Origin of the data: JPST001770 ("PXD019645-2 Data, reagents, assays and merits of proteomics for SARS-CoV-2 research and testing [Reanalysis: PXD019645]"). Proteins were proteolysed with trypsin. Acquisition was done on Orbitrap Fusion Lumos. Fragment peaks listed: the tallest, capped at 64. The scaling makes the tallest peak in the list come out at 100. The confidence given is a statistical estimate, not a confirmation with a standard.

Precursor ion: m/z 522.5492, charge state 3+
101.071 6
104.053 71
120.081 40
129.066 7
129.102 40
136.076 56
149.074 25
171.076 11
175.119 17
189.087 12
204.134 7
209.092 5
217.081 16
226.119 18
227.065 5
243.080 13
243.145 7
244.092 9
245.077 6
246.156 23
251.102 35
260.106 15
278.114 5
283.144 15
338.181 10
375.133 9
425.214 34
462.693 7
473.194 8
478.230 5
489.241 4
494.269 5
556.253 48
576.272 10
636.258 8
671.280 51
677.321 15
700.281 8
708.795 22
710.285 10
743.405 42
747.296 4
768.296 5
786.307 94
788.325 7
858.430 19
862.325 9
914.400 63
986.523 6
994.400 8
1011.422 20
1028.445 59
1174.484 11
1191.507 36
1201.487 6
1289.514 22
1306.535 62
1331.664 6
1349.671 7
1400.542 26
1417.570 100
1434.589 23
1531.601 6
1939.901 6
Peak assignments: 101.07 (Q immonium); 104.05 (M immonium); 136.08 (Y immonium); 175.12 (y(1)); 243.08 (b(2)-NH3); 243.15 (internal-NK); 244.09 (internal-QD); 251.10 (internal-SY); 260.11 (b(2)); 278.11 (internal-YN); 338.18 (y(2)); 375.13 (b(3)); 425.21 (y(3)); 473.19 (internal-NKDD); 556.25 (y(4)); 671.28 (y(5)); 708.80 (y(11)-H2O 2+); 768.30 (y(6)-H2O); 786.31 (y(6)); 914.40 (y(7)); 1011.42 (y(8)-NH3); 1028.45 (y(8)); 1174.48 (y(9)-NH3); 1191.51 (y(9)); 1289.51 (y(10)-NH3); 1306.54 (y(10)); 1417.57 (y(11)-NH3); 1434.59 (y(11))
Candidate: MQDYNKDDMSYR (99%)
PTMs: none | Monoisotopic mass: 1564.6286 Da | Precursor mass error: -1.8 ppm | Share of listed intensity explained: 67% | Backbone bonds with an ion: 11 of 11 | Observed mass: 1564.626 Da